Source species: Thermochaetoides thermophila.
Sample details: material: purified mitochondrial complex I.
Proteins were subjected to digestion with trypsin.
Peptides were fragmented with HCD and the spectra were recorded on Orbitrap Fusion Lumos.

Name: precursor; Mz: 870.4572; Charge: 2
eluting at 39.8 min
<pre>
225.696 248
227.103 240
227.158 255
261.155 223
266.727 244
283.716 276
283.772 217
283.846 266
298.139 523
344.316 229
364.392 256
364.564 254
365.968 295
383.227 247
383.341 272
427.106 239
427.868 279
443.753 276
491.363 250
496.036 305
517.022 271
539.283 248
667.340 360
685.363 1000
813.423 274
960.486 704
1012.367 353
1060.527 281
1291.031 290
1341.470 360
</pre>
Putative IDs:
1) APEIQQIFGAPQAQNK (0.90)
Modifications: none | Chemical formula: C77H122N22O24 | Calculated monoisotopic mass: 1738.9002 Da | Precursor mass error: -0.2 ppm | Backbone bonds with an ion: 7 of 15 | Protein: Mucoidy inhibitor-like protein (CTHT_0030960, G0S473) | Position in protein: 463-478 | Species: Chaetomium thermophilum
Peak assignments: 685.363 [y6]; 960.486 [y9]; 298.139 [b3]; 667.340 [b6]; 813.423 [y8]; 539.283 [b5]; 261.155 [y2]